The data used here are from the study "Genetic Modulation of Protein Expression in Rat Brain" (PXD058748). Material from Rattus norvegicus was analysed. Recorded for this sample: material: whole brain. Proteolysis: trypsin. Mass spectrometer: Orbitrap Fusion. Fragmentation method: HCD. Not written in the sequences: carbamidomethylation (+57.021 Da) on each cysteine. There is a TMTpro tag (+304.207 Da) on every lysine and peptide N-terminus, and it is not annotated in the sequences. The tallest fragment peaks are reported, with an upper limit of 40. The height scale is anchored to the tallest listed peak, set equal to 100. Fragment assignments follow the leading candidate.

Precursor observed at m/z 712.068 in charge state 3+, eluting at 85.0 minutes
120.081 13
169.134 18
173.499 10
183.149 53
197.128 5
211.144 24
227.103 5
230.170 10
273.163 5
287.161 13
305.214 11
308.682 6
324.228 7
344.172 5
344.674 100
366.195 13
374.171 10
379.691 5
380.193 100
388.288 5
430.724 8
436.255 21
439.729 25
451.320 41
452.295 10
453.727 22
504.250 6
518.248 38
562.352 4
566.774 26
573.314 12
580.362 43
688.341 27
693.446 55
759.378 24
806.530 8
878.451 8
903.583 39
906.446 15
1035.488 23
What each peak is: y1 (451.320) | y2 (580.362) | y3 (693.446) | y4 (806.530) | y5 (903.583) | y5++ (452.295) | b1 (436.255) | b2 (573.314) | b2++ (287.161) | b3 (688.341) | b3++ (344.674) | b4 (759.378) | b4++ (380.193) | b5 (906.446) | b5++ (453.727) | b6 (1035.488) | b6++ (518.248) | b7++ (566.774) | y2-H2O (562.352) | a5 (878.451) | int. PV-CO (169.134) | int. PI-CO (183.149) | int. PV (197.128) | int. PI (211.144) | int. EP (227.103) | int. PIL (324.228) | int. FEP (374.171) | immonium F (120.081) | tag ion (305.214)
Sequence: MHDAFEPVPILEK
ID confidence: very strong, 99%
Close rivals: -
Elemental formula: C86[13C]14H158N18[15N]4O26S
Backbone bonds with an ion: 12 of 12